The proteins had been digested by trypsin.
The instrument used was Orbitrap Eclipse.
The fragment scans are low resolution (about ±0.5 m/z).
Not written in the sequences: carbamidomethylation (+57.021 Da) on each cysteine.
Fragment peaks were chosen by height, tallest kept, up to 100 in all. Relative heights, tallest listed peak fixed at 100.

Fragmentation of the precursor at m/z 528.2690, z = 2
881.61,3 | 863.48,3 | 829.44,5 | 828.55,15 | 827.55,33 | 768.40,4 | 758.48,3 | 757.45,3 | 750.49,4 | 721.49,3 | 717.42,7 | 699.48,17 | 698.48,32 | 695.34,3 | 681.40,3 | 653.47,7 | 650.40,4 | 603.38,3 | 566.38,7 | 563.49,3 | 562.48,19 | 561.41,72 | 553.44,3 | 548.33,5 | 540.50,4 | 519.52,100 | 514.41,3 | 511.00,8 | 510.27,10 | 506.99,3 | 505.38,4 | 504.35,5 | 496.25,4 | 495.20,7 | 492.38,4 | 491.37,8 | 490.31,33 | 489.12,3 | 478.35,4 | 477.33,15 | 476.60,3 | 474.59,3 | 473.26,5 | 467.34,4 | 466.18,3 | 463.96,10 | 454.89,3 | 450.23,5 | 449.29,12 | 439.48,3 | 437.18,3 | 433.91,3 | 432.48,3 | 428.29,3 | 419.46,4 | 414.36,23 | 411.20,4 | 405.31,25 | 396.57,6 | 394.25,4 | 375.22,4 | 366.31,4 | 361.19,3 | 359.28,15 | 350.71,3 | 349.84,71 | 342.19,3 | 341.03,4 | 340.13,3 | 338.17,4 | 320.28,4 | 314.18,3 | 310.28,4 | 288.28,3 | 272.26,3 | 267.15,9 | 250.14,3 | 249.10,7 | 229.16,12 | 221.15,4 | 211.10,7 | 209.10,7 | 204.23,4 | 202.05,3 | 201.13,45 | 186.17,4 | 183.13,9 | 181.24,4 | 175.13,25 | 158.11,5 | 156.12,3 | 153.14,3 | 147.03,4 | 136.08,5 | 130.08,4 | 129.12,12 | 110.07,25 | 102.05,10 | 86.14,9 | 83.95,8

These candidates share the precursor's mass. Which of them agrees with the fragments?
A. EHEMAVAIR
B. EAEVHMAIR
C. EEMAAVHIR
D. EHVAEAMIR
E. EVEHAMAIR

Choice E, EVEHAMAIR. Matching the b and y ions to the spectrum gives 8 for A, 11 for B, 5 for C, 12 for D and 15 for E.

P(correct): 99%
Annotated peaks:
86.14: immonium L/I
102.05: a1+
110.07: immonium H
158.11: y1-NH3+
175.13: y1+
201.13: a2+
211.10: b2-H2O+
229.16: b2+
288.28: y2+
349.84: y6++
359.28: y3+
405.31: y7-H2O++
414.36: y7++
463.96: y8++
473.26: y4-NH3+
477.33: b4-H2O+
478.35: b4-H2O+ isotope
490.31: y4+
491.37: y4+ isotope
495.20: b4+
519.52: parent-H2O++
548.33: b5-H2O+
561.41: y5+
562.48: y5+ isotope
566.38: b5+
681.40: y6-NH3+
698.48: y6+
699.48: y6+ isotope
768.40: b7+
827.55: y7+
828.55: y7+ isotope
863.48: b8-H2O+